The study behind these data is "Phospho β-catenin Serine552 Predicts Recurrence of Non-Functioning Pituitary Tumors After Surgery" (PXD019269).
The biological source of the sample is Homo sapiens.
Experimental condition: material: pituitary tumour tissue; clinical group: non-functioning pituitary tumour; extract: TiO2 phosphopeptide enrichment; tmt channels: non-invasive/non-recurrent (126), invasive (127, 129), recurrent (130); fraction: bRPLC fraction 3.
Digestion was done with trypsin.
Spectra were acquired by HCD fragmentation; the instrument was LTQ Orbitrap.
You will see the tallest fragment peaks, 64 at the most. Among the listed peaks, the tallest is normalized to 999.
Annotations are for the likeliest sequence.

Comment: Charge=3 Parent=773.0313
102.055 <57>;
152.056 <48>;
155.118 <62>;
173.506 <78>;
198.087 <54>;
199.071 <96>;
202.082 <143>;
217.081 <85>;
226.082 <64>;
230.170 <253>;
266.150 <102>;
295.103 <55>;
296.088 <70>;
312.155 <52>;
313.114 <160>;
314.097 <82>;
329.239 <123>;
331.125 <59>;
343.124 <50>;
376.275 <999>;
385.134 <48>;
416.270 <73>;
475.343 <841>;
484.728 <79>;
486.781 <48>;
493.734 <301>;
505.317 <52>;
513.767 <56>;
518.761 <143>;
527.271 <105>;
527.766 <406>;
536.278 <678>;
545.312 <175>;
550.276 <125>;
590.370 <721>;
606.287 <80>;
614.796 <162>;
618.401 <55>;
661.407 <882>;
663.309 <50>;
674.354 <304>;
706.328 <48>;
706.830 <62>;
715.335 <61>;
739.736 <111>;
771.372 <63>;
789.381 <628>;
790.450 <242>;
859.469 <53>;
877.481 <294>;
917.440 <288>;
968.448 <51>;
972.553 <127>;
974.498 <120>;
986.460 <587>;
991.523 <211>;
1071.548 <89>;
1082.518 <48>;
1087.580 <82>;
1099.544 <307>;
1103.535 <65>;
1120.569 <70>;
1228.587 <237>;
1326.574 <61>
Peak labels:
ion	m/z
y1	376.275
y2	475.343
y3	590.370
y4	661.407
y5	790.450
y6	877.481
y7	991.523
y8	1120.569
b1	329.239
b2	416.270
b3	545.312
b4	674.354
b5	789.381
b6	917.440
b9	1326.574
y6-H2O	859.469
y7-NH3	974.498
y8-NH3	1103.535
b5-H2O	771.372
b7-H3PO4	986.460
b8-H3PO4	1099.544
b9-H3PO4	1228.587
internal SE-H2O	199.071
internal NS	202.082
internal SE	217.081
internal ENS-H2O	313.114
internal ENS	331.125
imm(E)	102.055
whole tag	230.170
Interpretation: [+229.1629]-VSEEDQS[+79.9663]LENSEADVK[+229.1629] - 99%
Mods: a TMT 6/10/11-plex tag on the N-terminus, phosphorylation on S7 and a TMT 6/10/11-plex tag on K16
Formula: C87[13C]8H156N21[15N]2O41P
Calculated mass: 2316.0776 Da
Error: -2.4 ppm
Matched intensity: 68%
Bond coverage: 14 of 15
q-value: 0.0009
Protein: ATP-binding cassette sub-family A member 2 (ABCA2, Q9BZC7)
Species: Homo sapiens
Order taken from the database: S7-L8